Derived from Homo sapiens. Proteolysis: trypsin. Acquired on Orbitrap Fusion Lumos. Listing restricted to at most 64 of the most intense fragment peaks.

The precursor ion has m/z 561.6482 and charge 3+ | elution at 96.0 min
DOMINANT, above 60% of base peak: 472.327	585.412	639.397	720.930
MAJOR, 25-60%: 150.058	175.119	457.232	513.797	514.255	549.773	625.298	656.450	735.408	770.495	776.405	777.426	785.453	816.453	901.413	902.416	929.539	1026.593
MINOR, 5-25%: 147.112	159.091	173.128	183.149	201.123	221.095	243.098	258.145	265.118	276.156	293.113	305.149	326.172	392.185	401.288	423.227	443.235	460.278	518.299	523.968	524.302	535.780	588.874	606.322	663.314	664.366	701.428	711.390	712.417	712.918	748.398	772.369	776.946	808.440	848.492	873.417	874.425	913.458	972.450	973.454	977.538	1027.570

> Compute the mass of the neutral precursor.
With 1.00728 as the proton mass, (m/z − 1.00728) × 3 = 1681.923 Da.

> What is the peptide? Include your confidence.
[+42.0106]-AEYTRLHNALALIR (confidence 0.99)

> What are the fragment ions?
175.119 = y1, 401.288 = y3, 472.327 = y4, 585.412 = y5, 656.450 = y6, 770.495 = y7, 588.874 = y10++, 639.397 = y11++, 720.930 = y12++, 785.453 = y13++, 523.968 = y13+++, 243.098 = b2, 663.314 = b5, 776.405 = b6, 913.458 = b7, 457.232 = b7++, 514.255 = b8++, 549.773 = b9++, 606.322 = b10++, 712.417 = y12-NH3++, 265.118 = YT internal, 293.113 = EY internal, 712.918 = y12-NH3++ iso1